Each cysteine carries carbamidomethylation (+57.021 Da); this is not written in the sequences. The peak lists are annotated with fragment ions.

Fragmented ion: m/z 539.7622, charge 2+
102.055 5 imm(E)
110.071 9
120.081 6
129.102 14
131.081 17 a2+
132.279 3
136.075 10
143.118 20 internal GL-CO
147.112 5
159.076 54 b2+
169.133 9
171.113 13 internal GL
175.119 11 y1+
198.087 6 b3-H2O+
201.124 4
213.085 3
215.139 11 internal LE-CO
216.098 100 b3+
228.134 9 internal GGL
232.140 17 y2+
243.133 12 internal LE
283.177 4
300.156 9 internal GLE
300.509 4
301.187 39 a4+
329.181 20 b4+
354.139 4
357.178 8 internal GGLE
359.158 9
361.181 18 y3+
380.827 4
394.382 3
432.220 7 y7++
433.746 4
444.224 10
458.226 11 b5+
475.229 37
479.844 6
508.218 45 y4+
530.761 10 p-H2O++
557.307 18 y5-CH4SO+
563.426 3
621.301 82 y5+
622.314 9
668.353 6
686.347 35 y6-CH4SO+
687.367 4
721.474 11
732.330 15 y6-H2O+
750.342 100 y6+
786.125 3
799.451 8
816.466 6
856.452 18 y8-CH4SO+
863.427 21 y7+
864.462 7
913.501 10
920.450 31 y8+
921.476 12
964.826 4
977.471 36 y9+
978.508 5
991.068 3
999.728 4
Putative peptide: TGGLELM[+15.9949]EGR
Probability correct: 0.99
Modifications: oxidation on M7
Bond coverage: 9 of 9
Organism: Homo sapiens
Measured neutral mass: 1077.510 Da

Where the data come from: Origin (species): Homo sapiens. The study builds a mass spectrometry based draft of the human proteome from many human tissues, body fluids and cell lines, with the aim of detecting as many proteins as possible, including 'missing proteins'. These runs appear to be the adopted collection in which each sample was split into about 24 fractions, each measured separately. Fragment ions were generated by HCD.